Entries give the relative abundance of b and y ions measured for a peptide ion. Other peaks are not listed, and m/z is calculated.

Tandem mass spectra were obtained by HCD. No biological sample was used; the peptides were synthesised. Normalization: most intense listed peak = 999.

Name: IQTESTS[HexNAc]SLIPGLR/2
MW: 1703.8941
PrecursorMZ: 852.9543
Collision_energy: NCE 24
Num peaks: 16
175.1190 20 y1
242.1499 230 b2
343.1976 50 b3
345.2245 20 y3
442.2773 999 y4
472.2402 40 b4
555.3613 120 y5
559.2722 20 b5
660.3199 20 b6
668.4454 40 y6
755.4774 40 y7
1045.5887 20 y8
1146.6365 20 y9
1233.6685 30 y10
1362.7111 20 y11
1463.7588 60 y12

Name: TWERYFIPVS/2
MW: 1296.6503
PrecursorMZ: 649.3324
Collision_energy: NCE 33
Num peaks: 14
106.0499 20 y1
205.1183 50 y2
288.1343 40 b2
302.1711 579 y3
415.2551 30 y4
442.2085 70 b6++
498.7505 30 b7++
547.2769 40 b8++
573.2780 50 b4
736.3413 60 b5
883.4097 450 b6
996.4938 999 b7
1010.5306 50 y8
1192.6150 10 b9

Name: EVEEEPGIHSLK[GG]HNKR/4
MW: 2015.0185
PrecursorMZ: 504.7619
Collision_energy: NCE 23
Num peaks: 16
175.1190 10 y1
229.1183 80 b2
358.1609 10 b3
378.5477 20 y8+++
435.2496 40 y10+++
467.6005 999 y11+++
498.7885 20 y7++
510.6147 170 y12+++
553.6289 320 y13+++
567.3179 60 y8++
596.6431 420 y14+++
629.6659 20 y15+++
652.3707 30 y10++
700.8971 330 y11++
765.4184 40 y12++
829.9397 10 y13++

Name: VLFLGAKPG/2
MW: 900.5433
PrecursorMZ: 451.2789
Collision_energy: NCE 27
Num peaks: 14
173.0921 130 y2
213.1598 729 b2
271.6685 20 y6++
301.1870 100 y3
345.2027 130 y7++
360.2282 320 b3
372.2242 40 y4
401.7447 20 y8++
429.2456 799 y5
473.3122 20 b4
542.3297 500 y6
601.3708 10 b6
689.3981 999 y7
802.4822 110 y8

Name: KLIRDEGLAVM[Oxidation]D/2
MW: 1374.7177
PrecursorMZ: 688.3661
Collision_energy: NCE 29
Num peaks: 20
242.1863 20 b2
281.0802 999 y2
355.2704 10 b3
380.1486 220 y3
451.1857 60 y4
463.2769 90 b8++
498.7955 440 b9++
511.3715 40 b4
548.3297 400 b10++
621.2913 20 y6
621.8474 190 b11++
626.3984 70 b5
755.4410 60 b6
812.4625 30 b7
925.5466 190 b8
996.5837 400 b9
1021.4619 20 y9
1095.6521 430 b10
1134.5459 30 y10
1247.6300 20 y11

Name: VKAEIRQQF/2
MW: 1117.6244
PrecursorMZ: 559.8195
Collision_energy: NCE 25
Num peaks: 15
166.0863 10 y1
228.1707 260 b2
294.1448 10 y2
299.2078 40 b3
428.2504 40 b4
477.2800 130 b8++
510.2853 400 y8++
541.3344 20 b5
578.3045 80 y4
691.3886 130 y5
697.4355 20 b6
820.4312 160 y6
825.4941 20 b7
891.4683 999 y7
1019.5632 10 y8

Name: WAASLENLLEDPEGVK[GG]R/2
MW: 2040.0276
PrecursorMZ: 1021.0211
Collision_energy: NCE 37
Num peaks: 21
175.1190 60 y1
258.1237 120 b2
329.1608 50 b3
416.1928 20 b4
417.2568 40 y2
516.3253 10 y3
529.2769 10 b5
573.3467 130 y4
658.3195 20 b6
702.3893 10 y5
799.4421 999 y6
885.4465 20 b8
914.4690 100 y7
1043.5116 100 y8
1156.5957 180 y9
1269.6797 60 y10
1383.7227 80 y11
1512.7653 50 y12
1625.8494 20 y13
1712.8813 20 y14
1783.9185 10 y15

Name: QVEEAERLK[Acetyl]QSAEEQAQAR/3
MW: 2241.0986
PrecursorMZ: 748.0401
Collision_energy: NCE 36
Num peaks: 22
175.1190 140 y1
228.1343 80 b2
246.1561 50 y2
374.2146 40 y3
445.2518 120 y4
573.3104 180 y5
702.3529 200 y6
778.9106 120 y13++
831.3955 230 y7
843.4319 120 y14++
878.9504 400 y15++
902.4326 130 y8
934.9529 80 b16++
943.4717 330 y16++
955.4843 170 b8
989.4647 270 y9
998.9822 200 b17++
1007.9930 999 y17++
1057.5272 90 y18++
1117.5232 130 y10
1287.6288 20 y11
1400.7129 20 y12

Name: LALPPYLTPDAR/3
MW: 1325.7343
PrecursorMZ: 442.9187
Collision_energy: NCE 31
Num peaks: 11
175.1190 61 y1
185.1284 560 b2
229.6215 45 y4++
246.1561 999 y2
298.2125 30 b3
361.1830 45 y3
458.2358 348 y4
515.2719 45 y9++
559.2834 30 y5
672.3675 15 y6
932.4836 30 y8

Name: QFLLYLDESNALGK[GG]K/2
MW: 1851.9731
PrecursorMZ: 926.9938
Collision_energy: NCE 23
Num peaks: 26
147.1128 100 y1
276.1343 360 b2
389.2183 609 b3
446.2722 430 y3
502.3024 390 b4
559.3562 180 y4
630.3933 80 y5
665.3657 320 b5
676.3463 100 y11++
732.8883 170 y12++
744.4363 150 y6
778.4498 200 b6
789.4303 310 y13++
831.4683 220 y7
853.9410 100 b14++
862.9645 130 y14++
893.4767 140 b7
960.5109 410 y8
1022.5193 60 b8
1075.5378 889 y9
1188.6219 999 y10
1294.6313 80 b11
1351.6852 979 y11
1407.7155 110 b12
1464.7693 410 y12
1577.8534 150 y13

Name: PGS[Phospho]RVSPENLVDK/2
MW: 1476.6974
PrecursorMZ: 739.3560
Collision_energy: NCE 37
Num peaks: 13
147.1128 490 y1
262.1397 999 y2
361.2082 330 y3
474.2922 80 y4
502.7135 180 b9++
559.2555 40 b10++
578.8196 40 y10++
588.3351 70 y5
664.2814 50 b6
814.4305 100 y7
1004.4197 80 b9
1117.5038 40 b10
1216.5721 30 b11